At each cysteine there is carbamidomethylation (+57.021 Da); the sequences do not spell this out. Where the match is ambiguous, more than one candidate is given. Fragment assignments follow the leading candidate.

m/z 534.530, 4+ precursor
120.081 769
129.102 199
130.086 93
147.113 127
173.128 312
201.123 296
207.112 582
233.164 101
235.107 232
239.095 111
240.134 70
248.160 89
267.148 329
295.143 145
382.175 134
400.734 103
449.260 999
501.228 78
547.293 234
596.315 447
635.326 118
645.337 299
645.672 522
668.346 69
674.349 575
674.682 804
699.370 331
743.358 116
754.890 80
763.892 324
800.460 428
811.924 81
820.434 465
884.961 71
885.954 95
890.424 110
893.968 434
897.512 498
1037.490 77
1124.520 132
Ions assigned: y1 +K = 147.113, y2 +T = 248.160, y7 = 800.460, y7²⁺ = 400.734, y8 +P = 897.512, y8²⁺ = 449.260, y11²⁺ +ENE = 635.326, y12²⁺ +K = 699.370, y13²⁺ +E = 763.892, y14²⁺ +L = 820.434, y14³⁺ = 547.293, y15²⁺ +F = 893.968, y15³⁺ = 596.315, y16³⁺ +F = 645.337, y17³⁺ +S = 674.349, b2 +IS = 201.123, y1-H2O = 129.102, y1-NH3 = 130.086, y13-H2O²⁺ = 754.890, y14-NH3²⁺ = 811.924, y15-H2O²⁺ = 884.961, a2 = 173.128, int. SF-CO = 207.112, int. SF = 235.107, int. FF-CO = 267.148, int. FF = 295.143, int. SFF = 382.175, int. EKEN = 501.228, immonium F = 120.081, y16³⁺ 13C = 645.672, y17³⁺ 13C = 674.682
Best match: ISFFLEKENEPPGRELTK selected as M+1 (prob. 90%)
Formula: C97H152N24O30
Monoisotopic mass: 2133.1106 Da
Share of listed intensity explained: 92%
Protein's organism: Homo sapiens

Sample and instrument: Sample species: Homo sapiens. The sample was digested using trypsin. Fragmentation method: HCD.